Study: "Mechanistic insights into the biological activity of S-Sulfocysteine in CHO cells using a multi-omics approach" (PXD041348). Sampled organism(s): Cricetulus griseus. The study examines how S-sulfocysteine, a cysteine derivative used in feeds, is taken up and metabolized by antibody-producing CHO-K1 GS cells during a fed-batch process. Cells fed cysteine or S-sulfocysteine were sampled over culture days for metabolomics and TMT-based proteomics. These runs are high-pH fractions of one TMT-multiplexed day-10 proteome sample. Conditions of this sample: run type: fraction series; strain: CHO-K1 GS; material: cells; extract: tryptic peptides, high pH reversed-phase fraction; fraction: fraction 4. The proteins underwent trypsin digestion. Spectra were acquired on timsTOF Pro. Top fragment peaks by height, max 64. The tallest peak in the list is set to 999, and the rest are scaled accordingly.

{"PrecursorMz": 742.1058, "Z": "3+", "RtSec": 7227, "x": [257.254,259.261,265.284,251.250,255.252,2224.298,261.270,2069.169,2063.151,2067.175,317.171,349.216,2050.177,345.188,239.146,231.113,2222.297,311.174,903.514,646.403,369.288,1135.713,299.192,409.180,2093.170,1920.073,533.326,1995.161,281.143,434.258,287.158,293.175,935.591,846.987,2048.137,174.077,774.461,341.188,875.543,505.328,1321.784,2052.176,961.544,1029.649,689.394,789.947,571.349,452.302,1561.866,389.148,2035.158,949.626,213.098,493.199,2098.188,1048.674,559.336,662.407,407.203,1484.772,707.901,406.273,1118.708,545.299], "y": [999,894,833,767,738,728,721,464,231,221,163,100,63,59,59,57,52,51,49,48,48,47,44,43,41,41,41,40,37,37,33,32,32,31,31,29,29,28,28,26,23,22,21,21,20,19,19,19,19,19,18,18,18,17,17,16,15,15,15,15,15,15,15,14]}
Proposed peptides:
#1 (tmtpro)-EVIQEWSLTNIK(tmtpro)R - 90%
PTMs: a TMTpro tag on the N-terminus and a TMTpro tag on K12 | Elemental formula: C88[13C]14H168N22[15N]4O28 | Calculated mass: 2223.2872 Da | Precursor error: +3.7 ppm | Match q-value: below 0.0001 | Observed mass: 2223.296 Da | Residues whose order the peaks leave open: T9-K12
Interpreted peaks:
y5: 935.591
y6: 1048.674
y7: 1135.713
y8: 1321.784
y10 2+: 789.947
b1: 434.258
b2: 533.326
b3: 646.403
b4: 774.461
b5: 903.514
b12: 2050.177
y10-NH3: 1561.866
a2: 505.328
precursor: 2224.298